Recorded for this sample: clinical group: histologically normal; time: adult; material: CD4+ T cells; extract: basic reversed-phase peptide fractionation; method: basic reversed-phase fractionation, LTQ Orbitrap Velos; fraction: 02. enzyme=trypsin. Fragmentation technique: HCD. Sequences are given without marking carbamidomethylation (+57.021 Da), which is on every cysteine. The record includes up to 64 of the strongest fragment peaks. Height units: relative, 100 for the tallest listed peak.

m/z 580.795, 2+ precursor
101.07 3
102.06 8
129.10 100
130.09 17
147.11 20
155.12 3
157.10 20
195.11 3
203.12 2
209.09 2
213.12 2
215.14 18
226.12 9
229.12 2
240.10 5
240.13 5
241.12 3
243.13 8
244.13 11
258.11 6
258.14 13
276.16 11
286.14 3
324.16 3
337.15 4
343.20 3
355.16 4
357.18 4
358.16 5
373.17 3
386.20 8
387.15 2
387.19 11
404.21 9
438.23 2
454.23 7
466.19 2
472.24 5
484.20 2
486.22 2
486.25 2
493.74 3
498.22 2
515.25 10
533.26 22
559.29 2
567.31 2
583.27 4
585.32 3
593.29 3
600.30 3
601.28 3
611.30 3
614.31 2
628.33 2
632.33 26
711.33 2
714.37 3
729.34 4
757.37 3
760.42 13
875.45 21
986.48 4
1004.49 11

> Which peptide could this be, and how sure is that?
#1 (carb)-LEDKVEQEK (confidence 99%)

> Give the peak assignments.
101.07  immonium Q
102.06  immonium E
129.10  a1
130.09  y1-NH3
147.11  y1
157.10  b1
229.12  VE internal
240.10  EQ-H2O internal
244.13  DK internal
258.11  EQ internal
258.14  a2
276.16  y2
286.14  b2
343.20  DKV internal
357.18  VEQ internal
373.17  a3
386.20  y3-H2O
387.15  EQE internal
387.19  y3-NH3
404.21  y3
438.23  y7^2+
472.24  EDKV internal
486.22  VEQE internal
493.74  y8-H2O^2+
515.25  y4-H2O
533.26  y4
611.30  b5-NH3
614.31  y5-H2O
628.33  b5
632.33  y5
757.37  b6
760.42  y6
875.45  y7
986.48  y8-H2O
1004.49  y8

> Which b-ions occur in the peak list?
b1, b2, b5 and b6.

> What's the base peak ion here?
It is a1 at m/z 129.10: the first residue (L), charge 1+, minus CO.

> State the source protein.
GTPase IMAP family member 4 (GIMAP4, Q9NUV9), residues 266 to 274.

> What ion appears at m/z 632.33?
You are looking at y5 at m/z 632.33, which corresponds to the last 5 residues (VEQEK), charge 1+.